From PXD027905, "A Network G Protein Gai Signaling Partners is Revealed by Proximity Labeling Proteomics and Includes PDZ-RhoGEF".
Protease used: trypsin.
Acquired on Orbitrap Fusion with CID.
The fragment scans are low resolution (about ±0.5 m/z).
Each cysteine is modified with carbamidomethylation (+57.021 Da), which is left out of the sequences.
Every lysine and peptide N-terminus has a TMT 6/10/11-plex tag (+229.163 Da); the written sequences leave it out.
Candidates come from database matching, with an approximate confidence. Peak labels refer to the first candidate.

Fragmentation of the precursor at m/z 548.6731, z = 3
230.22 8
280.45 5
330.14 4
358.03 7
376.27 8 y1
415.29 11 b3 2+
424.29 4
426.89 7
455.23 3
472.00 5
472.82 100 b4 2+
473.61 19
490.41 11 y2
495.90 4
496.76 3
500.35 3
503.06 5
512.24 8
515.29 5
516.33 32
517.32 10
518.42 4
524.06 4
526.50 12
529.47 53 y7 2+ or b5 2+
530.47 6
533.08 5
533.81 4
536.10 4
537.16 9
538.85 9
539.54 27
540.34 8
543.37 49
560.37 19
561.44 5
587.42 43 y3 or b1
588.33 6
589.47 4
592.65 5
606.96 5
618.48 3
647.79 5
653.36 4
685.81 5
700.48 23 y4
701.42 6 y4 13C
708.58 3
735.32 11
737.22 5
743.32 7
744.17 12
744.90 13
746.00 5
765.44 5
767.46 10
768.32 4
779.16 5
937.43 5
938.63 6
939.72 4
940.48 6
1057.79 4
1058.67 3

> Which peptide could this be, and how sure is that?
KQNDIPNK (confident)

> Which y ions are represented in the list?
y1, y2 and y4.

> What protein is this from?
E3 ubiquitin-protein ligase NEDD4 (NEDD4, P46934), residues 954 to 961.